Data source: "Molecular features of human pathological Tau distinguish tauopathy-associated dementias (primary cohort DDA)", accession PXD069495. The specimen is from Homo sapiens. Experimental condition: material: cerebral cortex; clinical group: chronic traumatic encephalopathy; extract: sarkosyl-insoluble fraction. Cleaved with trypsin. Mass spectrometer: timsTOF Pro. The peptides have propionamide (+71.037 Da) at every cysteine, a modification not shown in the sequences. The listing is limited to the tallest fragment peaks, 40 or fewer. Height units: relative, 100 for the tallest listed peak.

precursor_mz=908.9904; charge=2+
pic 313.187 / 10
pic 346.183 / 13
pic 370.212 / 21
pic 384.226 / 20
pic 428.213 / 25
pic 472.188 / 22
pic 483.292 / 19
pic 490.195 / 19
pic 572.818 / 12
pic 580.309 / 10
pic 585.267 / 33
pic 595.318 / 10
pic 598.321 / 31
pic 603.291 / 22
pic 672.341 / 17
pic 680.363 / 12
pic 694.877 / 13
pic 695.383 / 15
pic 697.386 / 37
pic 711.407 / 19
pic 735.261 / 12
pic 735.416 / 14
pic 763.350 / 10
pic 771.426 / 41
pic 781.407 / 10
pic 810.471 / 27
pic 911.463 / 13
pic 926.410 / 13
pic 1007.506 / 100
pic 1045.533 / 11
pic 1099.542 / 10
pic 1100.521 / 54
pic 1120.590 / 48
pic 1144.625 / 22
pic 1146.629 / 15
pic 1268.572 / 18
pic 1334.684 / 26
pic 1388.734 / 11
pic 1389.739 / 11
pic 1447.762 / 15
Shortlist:
1) VAAQLDVLPETFTLGDK, 0.90
Modified residues: none
Error: +2.4 ppm
Cleavages seen: 7 of 16
Protein match: Receptor-type tyrosine-protein phosphatase F (PTPRF, P10586)
Species: Homo sapiens
Precursor neutral mass: 1815.966 Da
Assignments:
pic 313.187 / 10 (internal AQL)
pic 346.183 / 13 (unknown)
pic 370.212 / 21 (b4)
pic 384.226 / 20 (internal AAQL)
pic 428.213 / 25 (internal AQLD)
pic 472.188 / 22 (unknown)
pic 483.292 / 19 (b5)
pic 490.195 / 19 (unknown)
pic 572.818 / 12 (unknown)
pic 580.309 / 10 (b6-H2O)
pic 585.267 / 33 (unknown)
pic 595.318 / 10 (unknown)
pic 598.321 / 31 (b6)
pic 603.291 / 22 (unknown)
pic 672.341 / 17 (unknown)
pic 680.363 / 12 (y6)
pic 694.877 / 13 (unknown)
pic 695.383 / 15 (unknown)
pic 697.386 / 37 (b7)
pic 711.407 / 19 (unknown)
pic 735.261 / 12 (unknown)
pic 735.416 / 14 (unknown)
pic 763.350 / 10 (unknown)
pic 771.426 / 41 (unknown)
pic 781.407 / 10 (y7)
pic 810.471 / 27 (b8)
pic 911.463 / 13 (unknown)
pic 926.410 / 13 (unknown)
pic 1007.506 / 100 (y9)
pic 1045.533 / 11 (unknown)
pic 1099.542 / 10 (unknown)
pic 1100.521 / 54 (unknown)
pic 1120.590 / 48 (y10)
pic 1144.625 / 22 (unknown)
pic 1146.629 / 15 (unknown)
pic 1268.572 / 18 (unknown)
pic 1334.684 / 26 (y12)
pic 1388.734 / 11 (unknown)
pic 1389.739 / 11 (unknown)
pic 1447.762 / 15 (y13)